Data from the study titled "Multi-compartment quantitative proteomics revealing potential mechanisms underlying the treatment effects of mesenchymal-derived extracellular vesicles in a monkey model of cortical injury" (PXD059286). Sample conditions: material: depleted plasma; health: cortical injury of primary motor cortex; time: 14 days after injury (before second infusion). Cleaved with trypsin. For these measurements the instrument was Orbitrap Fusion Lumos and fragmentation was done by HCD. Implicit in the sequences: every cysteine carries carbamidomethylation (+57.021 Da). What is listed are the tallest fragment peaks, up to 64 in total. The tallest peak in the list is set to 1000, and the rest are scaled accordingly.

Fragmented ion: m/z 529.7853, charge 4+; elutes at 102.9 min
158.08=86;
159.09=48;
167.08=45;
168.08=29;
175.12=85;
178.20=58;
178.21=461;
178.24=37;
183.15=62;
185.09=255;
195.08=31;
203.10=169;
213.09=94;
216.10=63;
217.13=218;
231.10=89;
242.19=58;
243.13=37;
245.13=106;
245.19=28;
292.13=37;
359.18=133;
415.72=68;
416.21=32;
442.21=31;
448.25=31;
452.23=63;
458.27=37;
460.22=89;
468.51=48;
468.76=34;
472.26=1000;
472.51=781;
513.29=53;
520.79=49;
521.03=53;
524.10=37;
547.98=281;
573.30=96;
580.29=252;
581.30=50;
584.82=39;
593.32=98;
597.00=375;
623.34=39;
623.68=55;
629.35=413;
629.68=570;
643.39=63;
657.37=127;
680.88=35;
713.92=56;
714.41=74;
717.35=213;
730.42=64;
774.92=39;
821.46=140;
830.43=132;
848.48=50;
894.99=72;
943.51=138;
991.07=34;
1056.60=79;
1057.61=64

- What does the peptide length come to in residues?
  Its length is 17 residues.

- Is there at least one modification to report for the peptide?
  No reportable modification.

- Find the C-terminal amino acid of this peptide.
  Arginine (R).

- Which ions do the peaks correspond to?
  175.12	y1 +R
452.23	y3 +NY
580.29	y4 +Q
717.35	y5 +H
359.18	y5^2
830.43	y6 +I
415.72	y6^2
943.51	y7 +I
472.26	y7^2
1056.60	y8 +I
593.32	y9^2 +E
657.37	y10^2 +K
713.92	y11^2 +I
821.46	y13^2 +SQ
547.98	y13^3
894.99	y14^2 +F
597.00	y14^3
629.35	y15^3 +P
231.10	b2 +ET
584.82	y9-17^2
213.09	b2-18
203.10	a2
216.10	int. SQ
217.13	int. PF-28
242.19	int. IK
243.13	int. EI
245.13	int. PF
460.22	int. PFSQ
573.30	int. PFSQI
629.68	y15^3 isotope
714.41	y11^2 isotope

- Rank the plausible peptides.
  1) ETPFSQIKEIIIHQNYR [99%]

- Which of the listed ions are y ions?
  y1, y3, y4, y5, y6, y7, y8, y9, y10, y11, y13, y14 and y15.